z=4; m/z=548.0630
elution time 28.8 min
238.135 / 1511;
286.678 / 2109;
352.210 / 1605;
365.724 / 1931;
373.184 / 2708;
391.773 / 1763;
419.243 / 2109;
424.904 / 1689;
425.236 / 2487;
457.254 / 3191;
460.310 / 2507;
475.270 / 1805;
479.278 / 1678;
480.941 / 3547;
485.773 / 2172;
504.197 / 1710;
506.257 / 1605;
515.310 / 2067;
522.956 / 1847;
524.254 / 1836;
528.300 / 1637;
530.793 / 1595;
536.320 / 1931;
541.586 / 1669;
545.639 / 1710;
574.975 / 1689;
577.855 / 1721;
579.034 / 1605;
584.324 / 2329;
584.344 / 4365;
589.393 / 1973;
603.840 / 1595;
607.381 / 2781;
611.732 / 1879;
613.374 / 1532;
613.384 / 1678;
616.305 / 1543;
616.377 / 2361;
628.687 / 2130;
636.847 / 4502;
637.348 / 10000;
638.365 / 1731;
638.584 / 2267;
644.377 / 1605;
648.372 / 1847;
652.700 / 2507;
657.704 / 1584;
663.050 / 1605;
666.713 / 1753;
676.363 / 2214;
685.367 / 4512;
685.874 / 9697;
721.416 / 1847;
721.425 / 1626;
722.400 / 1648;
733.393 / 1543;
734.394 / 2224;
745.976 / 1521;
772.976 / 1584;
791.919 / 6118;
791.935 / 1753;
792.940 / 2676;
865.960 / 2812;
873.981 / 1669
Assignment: SDLHAHKLRVDPVNFKLLS
ID confidence: 99%
PTMs: none; Formula: C99H161N29O27; Calculated monoisotopic mass: 2188.2117 Da; Intensity explained: 26%; Cleavages seen: 9 of 18; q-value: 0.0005; Precursor neutral mass: 2188.223 Da
Annotated peaks:
238.135 / 1511 (unknown);
286.678 / 2109 (unknown);
352.210 / 1605 (y6-H2O++);
365.724 / 1931 (unknown);
373.184 / 2708 (unknown);
391.773 / 1763 (unknown);
419.243 / 2109 (unknown);
424.904 / 1689 (b11+++);
425.236 / 2487 (b11+++ iso1);
457.254 / 3191 (b12+++);
460.310 / 2507 (y4);
475.270 / 1805 (unknown);
479.278 / 1678 (unknown);
480.941 / 3547 (unknown);
485.773 / 2172 (unknown);
504.197 / 1710 (unknown);
506.257 / 1605 (unknown);
515.310 / 2067 (unknown);
522.956 / 1847 (unknown);
524.254 / 1836 (b5);
528.300 / 1637 (unknown);
530.793 / 1595 (unknown);
536.320 / 1931 (unknown);
541.586 / 1669 (unknown);
545.639 / 1710 (unknown);
574.975 / 1689 (unknown);
577.855 / 1721 (unknown);
579.034 / 1605 (unknown);
584.324 / 2329 (unknown);
584.344 / 4365 (unknown);
589.393 / 1973 (unknown);
603.840 / 1595 (unknown);
607.381 / 2781 (y5);
611.732 / 1879 (unknown);
613.374 / 1532 (unknown);
613.384 / 1678 (unknown);
616.305 / 1543 (unknown);
616.377 / 2361 (unknown);
628.687 / 2130 (unknown);
636.847 / 4502 (b11++);
637.348 / 10000 (unknown);
638.365 / 1731 (unknown);
638.584 / 2267 (unknown);
644.377 / 1605 (y11++);
648.372 / 1847 (unknown);
652.700 / 2507 (unknown);
657.704 / 1584 (b17+++);
663.050 / 1605 (y17+++);
666.713 / 1753 (unknown);
676.363 / 2214 (b12-H2O++);
685.367 / 4512 (b12++);
685.874 / 9697 (unknown);
721.416 / 1847 (unknown);
721.425 / 1626 (y6);
722.400 / 1648 (unknown);
733.393 / 1543 (unknown);
734.394 / 2224 (unknown);
745.976 / 1521 (unknown);
772.976 / 1584 (unknown);
791.919 / 6118 (b14++);
791.935 / 1753 (unknown);
792.940 / 2676 (unknown);
865.960 / 2812 (unknown);
873.981 / 1669 (unknown)

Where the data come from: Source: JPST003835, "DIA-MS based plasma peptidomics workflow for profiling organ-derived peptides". The biological material was derived from Mus musculus. Sample details: material: liver; extract: endogenous peptide extract. Protease digestion: not performed. Acquisition instrument: timsTOF HT.